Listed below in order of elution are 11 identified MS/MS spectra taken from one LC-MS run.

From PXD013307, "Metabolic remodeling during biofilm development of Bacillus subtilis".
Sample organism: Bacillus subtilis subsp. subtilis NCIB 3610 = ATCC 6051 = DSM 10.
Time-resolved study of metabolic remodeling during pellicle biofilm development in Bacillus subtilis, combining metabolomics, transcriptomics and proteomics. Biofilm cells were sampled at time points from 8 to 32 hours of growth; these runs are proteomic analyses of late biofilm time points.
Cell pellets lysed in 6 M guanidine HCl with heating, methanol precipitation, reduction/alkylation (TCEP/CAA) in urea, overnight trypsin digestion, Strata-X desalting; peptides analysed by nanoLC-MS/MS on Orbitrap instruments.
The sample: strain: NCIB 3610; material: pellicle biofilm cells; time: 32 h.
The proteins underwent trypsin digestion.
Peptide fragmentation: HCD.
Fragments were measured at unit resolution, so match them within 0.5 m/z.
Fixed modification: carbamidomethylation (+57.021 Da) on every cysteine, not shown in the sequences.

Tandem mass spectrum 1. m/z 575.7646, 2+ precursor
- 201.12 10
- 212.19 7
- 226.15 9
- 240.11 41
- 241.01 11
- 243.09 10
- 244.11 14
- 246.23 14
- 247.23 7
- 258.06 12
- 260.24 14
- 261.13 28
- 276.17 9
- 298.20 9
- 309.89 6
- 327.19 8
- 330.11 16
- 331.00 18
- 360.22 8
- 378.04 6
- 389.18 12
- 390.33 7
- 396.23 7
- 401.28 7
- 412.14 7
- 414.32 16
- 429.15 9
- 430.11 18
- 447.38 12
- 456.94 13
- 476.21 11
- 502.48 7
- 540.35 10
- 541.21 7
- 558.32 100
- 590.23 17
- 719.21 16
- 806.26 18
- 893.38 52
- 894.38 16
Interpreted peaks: y2 +IK (260.24) | y3 +E (389.18) | y4 +S (476.21) | y5 +N (590.23) | y6 +E (719.21) | y6(2+) (360.22) | y7 +S (806.26) | y8 +S (893.38) | y8(2+) (447.38) | b2 +EQ (258.06) | y2-17 (243.09) | b2-18 (240.11) | y8 M+1 (894.38)
Top candidate: EQSSENSEIK - 99%
Elemental formula: C45H75N13O22 | Error: -0.3 ppm | Share of listed intensity explained: 39% | Cleavages seen: 7 of 9 | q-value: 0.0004 | Residues the ladder does not order: E1-Q2, I9-K10

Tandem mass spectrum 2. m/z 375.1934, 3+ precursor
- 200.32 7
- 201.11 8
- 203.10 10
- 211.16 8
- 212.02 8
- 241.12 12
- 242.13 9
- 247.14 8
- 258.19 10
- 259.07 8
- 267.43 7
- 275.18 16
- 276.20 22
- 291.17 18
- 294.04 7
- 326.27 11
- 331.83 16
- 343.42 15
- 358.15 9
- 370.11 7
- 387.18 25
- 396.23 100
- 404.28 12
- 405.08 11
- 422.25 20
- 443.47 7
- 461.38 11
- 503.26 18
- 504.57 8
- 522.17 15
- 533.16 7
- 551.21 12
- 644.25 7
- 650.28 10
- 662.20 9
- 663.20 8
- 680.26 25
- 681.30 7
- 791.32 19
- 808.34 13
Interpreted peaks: y2 +KK (275.18) | y3 +F (422.25) | y4 +E (551.21) | y4(2+) (276.20) | y5 +E (680.26) | y6 +Q (808.34) | y7(2+) +L (461.38) | b2 +DS (203.10) | y4-18 (533.16) | y6-17 (791.32) | y5 M+1 (681.30)
Top candidate: DSLQEEFKK - 99%
Elemental formula: C49H78N12O18 | Error: +2.4 ppm | Share of listed intensity explained: 29% | Cleavages seen: 6 of 8 | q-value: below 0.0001 | Residues the ladder does not order: D1-S2

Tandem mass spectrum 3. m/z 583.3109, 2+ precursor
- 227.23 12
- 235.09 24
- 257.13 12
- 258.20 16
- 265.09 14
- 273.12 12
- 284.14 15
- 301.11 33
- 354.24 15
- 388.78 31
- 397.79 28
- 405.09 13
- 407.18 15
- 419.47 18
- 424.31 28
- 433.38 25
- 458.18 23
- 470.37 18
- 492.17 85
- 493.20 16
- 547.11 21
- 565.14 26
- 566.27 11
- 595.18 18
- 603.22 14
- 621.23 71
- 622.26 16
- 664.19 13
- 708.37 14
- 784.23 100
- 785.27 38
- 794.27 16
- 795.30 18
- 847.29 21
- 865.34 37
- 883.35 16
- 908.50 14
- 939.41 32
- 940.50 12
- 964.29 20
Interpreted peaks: y5 (595.18) | y8 +ACL (939.41) | y8(2+) (470.37) | b2 +II (227.23) | y4 or b4 (458.18) | y6 or b6 (708.37) | y8 M+1 (940.50)
Top candidate: IIACLHGPER - 90%
Elemental formula: C50H84N16O14S | Error: -0.1 ppm | Share of listed intensity explained: 13% | Cleavages seen: 2 of 9 | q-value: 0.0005 | Residues the ladder does not order: A3-L5, H6-R10

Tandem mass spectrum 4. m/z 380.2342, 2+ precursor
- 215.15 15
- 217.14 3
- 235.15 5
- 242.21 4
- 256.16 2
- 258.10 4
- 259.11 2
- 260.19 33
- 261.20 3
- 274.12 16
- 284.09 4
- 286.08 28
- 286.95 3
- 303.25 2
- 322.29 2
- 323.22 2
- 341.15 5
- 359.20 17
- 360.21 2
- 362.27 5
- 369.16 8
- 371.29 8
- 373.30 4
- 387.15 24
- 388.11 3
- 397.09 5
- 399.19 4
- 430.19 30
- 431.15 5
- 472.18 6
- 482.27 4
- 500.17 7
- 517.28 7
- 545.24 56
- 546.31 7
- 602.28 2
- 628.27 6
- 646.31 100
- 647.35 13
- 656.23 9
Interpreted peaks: y2 +IK (260.19) | y3 +L (373.30) | y4 +G (430.19) | y5 +D (545.24) | y6 +T (646.31) | b2 +LT (215.15) | b4 +DG (387.15) | b5 +L (500.17) | y2-18 (242.21) | y6-18 (628.27) | b4-18 (369.16) | b5-18 (482.27) | a5 (472.18) | b4 M+1 (388.11) | y4 M+1 (431.15) | y5 M+1 (546.31) | y6 M+1 (647.35)
Top candidate: LTDGLIK - 99%
Elemental formula: C34H62N8O11 | Error: +0.1 ppm | Share of listed intensity explained: 70% | Cleavages seen: 5 of 6 | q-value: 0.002 | Residues the ladder does not order: I6-K7

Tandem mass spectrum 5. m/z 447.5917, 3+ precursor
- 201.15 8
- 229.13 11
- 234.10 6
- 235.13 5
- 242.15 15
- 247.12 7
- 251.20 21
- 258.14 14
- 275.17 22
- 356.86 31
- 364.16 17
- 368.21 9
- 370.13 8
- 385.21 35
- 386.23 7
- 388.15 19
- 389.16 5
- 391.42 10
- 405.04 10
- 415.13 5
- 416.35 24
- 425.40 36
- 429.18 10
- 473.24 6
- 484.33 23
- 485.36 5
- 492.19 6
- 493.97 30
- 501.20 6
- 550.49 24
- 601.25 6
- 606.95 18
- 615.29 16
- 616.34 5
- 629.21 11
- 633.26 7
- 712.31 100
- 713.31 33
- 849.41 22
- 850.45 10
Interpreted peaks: y3 +PIR (385.21) | y4 +V (484.33) | y5 +M (615.29) | y6 +P (712.31) | y6(2+) (356.86) | y7 +H (849.41) | y7(2+) (425.40) | y8(2+) +H (493.97) | y9(2+) +L (550.49) | y10(2+) +I (606.95) | y10(3+) (405.04) | b3 +GAI (242.15) | b5 +LH (492.19) | b6 +H (629.21) | b7(2+) +P (364.16) | b8(2+) +M (429.18) | y3-17 (368.21) | y3 M+1 (386.23) | y4 M+1 (485.36) | y5 M+1 (616.34) | y6 M+1 (713.31) | y7 M+1 (850.45)
Top candidate: GAILHHPMVPIR - 99%
Elemental formula: C61H101N19O13S | Error: -1.1 ppm | Share of listed intensity explained: 71% | Cleavages seen: 8 of 11 | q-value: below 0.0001 | Residues the ladder does not order: G1-A2, P10-R12

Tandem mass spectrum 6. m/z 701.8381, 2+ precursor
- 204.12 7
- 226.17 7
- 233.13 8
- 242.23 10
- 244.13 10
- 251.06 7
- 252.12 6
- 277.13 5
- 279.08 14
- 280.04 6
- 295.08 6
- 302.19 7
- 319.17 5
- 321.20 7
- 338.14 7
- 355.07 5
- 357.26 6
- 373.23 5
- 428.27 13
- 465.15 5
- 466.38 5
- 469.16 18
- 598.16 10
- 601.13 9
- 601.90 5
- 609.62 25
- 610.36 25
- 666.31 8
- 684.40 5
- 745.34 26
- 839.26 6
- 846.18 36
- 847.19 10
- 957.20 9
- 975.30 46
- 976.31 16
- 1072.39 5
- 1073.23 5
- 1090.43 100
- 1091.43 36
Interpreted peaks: y2 +YR (338.14) | y3 +M (469.16) | y4 +E (598.16) | y5 +F (745.34) | y5(2+) (373.23) | y6 +T (846.18) | y7 +E (975.30) | y8 +D (1090.43) | y9(2+) +K (609.62) | y10(2+) +L (666.31) | b4 (428.27) | b5(2+) +E (279.08) | y2-17 (321.20) | y8-18 (1072.39) | y8-17 (1073.23) | b3-18 (295.08) | y6 M+1 (847.19) | y7 M+1 (976.31) | y8 M+1 (1091.43)
Top candidate: ALKDETFEMYR - 99%
Elemental formula: C62H95N15O20S | Error: +1.3 ppm | Share of listed intensity explained: 71% | Cleavages seen: 9 of 10 | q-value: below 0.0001 | Residues the ladder does not order: Y10-R11

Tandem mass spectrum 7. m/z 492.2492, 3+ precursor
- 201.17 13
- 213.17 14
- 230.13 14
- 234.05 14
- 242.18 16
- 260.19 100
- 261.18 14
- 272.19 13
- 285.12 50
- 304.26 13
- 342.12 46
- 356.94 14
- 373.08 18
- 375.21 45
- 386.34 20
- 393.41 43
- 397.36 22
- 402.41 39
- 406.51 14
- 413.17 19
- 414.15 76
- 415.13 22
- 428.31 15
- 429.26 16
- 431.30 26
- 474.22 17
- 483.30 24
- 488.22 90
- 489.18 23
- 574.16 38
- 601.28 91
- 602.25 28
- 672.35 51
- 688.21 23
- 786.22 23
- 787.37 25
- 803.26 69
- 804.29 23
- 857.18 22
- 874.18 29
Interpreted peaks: y2 +LK (260.19) | y3 +D (375.21) | y4 +L (488.22) | y5 +L (601.28) | y6 +A (672.35) | y7 +D (787.37) | b2 +RQ (285.12) | b3 +E (414.15) | b4 +C (574.16) | b5 +N (688.21) | b6 +D (803.26) | b6(2+) (402.41) | b7 +A (874.18) | y2-18 (242.18) | b6-17 (786.22) | b3 M+1 (415.13) | y4 M+1 (489.18) | y5 M+1 (602.25) | b6 M+1 (804.29)
Top candidate: RQECNDALLDLK - 99%
Elemental formula: C60H103N19O22S | Error: +0.8 ppm | Share of listed intensity explained: 68% | Cleavages seen: 9 of 11 | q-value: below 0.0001 | Residues the ladder does not order: R1-Q2, L11-K12

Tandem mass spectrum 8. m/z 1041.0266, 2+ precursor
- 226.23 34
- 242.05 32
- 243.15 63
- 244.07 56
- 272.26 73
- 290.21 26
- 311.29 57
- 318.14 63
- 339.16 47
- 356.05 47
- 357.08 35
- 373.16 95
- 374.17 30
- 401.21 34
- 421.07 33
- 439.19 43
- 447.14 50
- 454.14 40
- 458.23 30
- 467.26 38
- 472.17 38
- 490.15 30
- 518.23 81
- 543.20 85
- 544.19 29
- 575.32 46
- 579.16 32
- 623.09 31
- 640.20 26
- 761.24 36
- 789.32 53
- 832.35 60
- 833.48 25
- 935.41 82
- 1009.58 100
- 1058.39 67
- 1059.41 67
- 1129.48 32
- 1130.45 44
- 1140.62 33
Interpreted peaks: y3 +PTR (373.16) | y5 +GL (543.20) | y7 +MD (789.32) | y10 +PGD (1058.39) | y11 +A (1129.48) | b3 +GNA (243.15) | b4 +I (356.05) | y6-18 (640.20) | y3 M+1 (374.17) | y5 M+1 (544.19)
Top candidate: GNAIGALQVQAPGDMDGLPTR - 90%
Elemental formula: C87H145N27O30S | Error: +0.7 ppm | Share of listed intensity explained: 27% | Cleavages seen: 7 of 20 | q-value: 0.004 | Residues the ladder does not order: G1-A3, G5-Q10, P12-D14, M15-D16, G17-L18, P19-R21

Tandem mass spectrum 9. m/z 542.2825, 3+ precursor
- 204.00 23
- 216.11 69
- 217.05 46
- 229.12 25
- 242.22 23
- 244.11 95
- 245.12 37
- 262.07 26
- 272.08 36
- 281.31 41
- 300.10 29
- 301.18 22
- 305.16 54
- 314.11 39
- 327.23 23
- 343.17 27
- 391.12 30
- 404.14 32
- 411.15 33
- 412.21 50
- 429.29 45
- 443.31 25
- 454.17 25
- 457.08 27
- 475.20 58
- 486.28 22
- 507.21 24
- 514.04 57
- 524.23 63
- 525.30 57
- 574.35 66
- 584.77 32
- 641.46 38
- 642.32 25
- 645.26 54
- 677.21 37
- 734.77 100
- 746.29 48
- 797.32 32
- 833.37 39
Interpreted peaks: y2 +GK (204.00) | y3 +T (305.16) | y4 +V (404.14) | y5 +A (475.20) | y6 +V (574.35) | y7 +A (645.26) | y8 +T (746.29) | y9 +S (833.37) | b2 +GW (244.11) | b3 +F (391.12) | y5-18 (457.08) | a2 (216.11)
Top candidate: GWFNSSLSTAVAVTGK - 99%
Elemental formula: C73H113N19O23 | Error: -0.0 ppm | Share of listed intensity explained: 36% | Cleavages seen: 10 of 15 | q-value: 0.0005 | Residues the ladder does not order: G1-W2, N4-L7, G15-K16

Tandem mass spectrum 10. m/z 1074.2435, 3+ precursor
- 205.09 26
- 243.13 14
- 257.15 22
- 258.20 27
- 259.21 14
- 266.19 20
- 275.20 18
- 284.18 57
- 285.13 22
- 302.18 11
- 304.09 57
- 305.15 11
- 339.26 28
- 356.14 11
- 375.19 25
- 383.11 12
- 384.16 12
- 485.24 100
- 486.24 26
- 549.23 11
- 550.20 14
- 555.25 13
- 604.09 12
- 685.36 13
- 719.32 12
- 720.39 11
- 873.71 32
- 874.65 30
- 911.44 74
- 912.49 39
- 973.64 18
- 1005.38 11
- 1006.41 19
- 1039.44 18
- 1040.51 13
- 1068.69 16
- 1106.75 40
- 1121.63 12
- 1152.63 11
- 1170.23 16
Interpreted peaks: y2 +QK (275.20) | y4 +PL (485.24) | y4(2+) (243.13) | y6 +SL (685.36) | y8 +PE (911.44) | y9 +K (1039.44) | y10 +L (1152.63) | y20(2+) (1170.23) | y26(3+) (1006.41) | b2 +GF (205.09) | b3 +V (304.09) | b4 +A (375.19) | y2-18 (257.15) | y4 M+1 (486.24) | y8 M+1 (912.49) | y9 M+1 (1040.51)
Top candidate: GFVAQTYDKPTVLCFVNQLKPESLPLQK - 90%
Elemental formula: C148H234N36O42S | Error: +2.6 ppm | Share of listed intensity explained: 52% | Cleavages seen: 10 of 27 | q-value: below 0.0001 | Residues the ladder does not order: G1-F2, Q5-D8, K9-Q18, P21-E22, S23-L24, P25-L26, Q27-K28

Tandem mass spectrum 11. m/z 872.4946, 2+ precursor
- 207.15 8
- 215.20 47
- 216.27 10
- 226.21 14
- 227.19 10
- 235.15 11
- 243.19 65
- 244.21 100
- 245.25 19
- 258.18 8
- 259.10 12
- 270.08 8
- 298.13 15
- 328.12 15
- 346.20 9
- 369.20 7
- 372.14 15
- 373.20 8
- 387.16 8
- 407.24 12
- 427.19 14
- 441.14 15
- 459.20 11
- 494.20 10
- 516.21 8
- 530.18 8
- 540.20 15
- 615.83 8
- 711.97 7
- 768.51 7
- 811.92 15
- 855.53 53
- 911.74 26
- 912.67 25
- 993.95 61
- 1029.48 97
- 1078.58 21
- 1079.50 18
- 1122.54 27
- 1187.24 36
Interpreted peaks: y3 +VLR (387.16) | y8(2+) (494.20) | y10(2+) +PF (615.83) | b3 +ILT (328.12) | y2-18 (270.08) | y3-18 (369.20)
Top candidate: ILTGEPFCLINVVLR - 90%
Elemental formula: C80H134N20O21S | Error: -0.4 ppm | Share of listed intensity explained: 6% | Cleavages seen: 4 of 14 | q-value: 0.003 | Residues the ladder does not order: I1-T3, G4-E5, P6-F7, C8-V12, V13-R15